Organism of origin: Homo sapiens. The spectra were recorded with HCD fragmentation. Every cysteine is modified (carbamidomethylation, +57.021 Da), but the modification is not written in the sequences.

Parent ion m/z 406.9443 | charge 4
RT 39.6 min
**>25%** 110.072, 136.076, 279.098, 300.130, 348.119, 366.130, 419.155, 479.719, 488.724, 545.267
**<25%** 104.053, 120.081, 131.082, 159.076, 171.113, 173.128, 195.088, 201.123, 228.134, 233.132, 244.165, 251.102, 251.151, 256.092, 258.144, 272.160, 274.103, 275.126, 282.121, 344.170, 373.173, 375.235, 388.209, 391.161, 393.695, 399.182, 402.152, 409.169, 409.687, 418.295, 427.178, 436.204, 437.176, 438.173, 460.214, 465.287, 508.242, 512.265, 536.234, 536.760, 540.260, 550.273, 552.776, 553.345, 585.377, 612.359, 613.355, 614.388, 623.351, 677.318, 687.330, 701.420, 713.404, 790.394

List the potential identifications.
YDSAVLGTMHLHHGS
Reliability: high, 99%
Competing matches: -

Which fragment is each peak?
Imm-H (110.072), Imm-Y (136.076), y9++ (488.724), b3-H2O (348.119), y3 (300.130), b4-H2O (419.155), b2 (279.098), b3 (366.130), y9-H2O++ (479.719), y10++ (545.267), y6++ (344.170), DSA-H2O internal (256.092), y6 (687.330), DSA internal (274.103), y5 (550.273), b5 (536.234), SA internal (159.076), a5 (508.242), Imm-M (104.053), DSAV internal (373.173), y7++ (409.687), SA-CO internal (131.082), HH internal (275.126), HLH internal (388.209), AV internal (171.113), HG internal (195.088), a2 (251.102), y8++ (460.214), y3-H2O (282.121), SAV internal (258.144), LGT internal (272.160), GTMH internal (427.178), HL internal (251.151)

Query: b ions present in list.
b2, b3 and b5.

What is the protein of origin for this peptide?
Ankyrin repeat domain-containing protein 10 (ANKRD10, Q9NXR5), residues 406 to 420.

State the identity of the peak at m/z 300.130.
The m/z 300.130 peak is y3, meaning the last 3 residues (HGS), charge 1+.